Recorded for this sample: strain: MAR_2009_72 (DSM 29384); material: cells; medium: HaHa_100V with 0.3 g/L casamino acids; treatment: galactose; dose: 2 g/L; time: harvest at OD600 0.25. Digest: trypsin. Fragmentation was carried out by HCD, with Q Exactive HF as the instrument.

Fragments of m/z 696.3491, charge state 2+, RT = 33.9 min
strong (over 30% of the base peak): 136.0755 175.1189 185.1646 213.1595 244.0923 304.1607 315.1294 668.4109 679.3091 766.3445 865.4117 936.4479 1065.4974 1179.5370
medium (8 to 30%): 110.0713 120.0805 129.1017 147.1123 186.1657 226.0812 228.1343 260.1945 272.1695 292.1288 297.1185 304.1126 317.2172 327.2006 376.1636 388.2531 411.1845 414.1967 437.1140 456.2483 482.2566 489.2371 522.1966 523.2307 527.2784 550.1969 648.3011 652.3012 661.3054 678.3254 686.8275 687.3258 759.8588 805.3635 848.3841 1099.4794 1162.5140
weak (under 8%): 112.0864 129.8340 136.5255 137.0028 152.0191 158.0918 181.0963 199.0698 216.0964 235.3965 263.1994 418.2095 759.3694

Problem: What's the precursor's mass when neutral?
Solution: 1390.684 Da = 2 × (m/z − 1.00728).

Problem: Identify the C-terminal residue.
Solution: Arginine (R).

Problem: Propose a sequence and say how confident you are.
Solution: VINEAVNYANER - 99%

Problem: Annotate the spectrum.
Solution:
imm R-NH3 112.0864
imm Y 136.0755
y1-NH3 158.0918
y1 175.1189
a2 185.1646
a2 iso1 186.1657
b2 213.1595
int(NE-CO) 216.0964
int(NE-H2O) 226.0812
int(IN) 228.1343
int(NE) 244.0923
int(NEA-H2O) 297.1185
y2 304.1607
int(NEA) 315.1294
b3 327.2006
int(NEAV) 414.1967
y3 418.2095
b4 456.2483
y4 489.2371
b5 527.2784
y5 652.3012
y6 766.3445
y7-NH3 848.3841
y7 865.4117
y8 936.4479
y9 1065.4974
y10-NH3 1162.5140
y10 1179.5370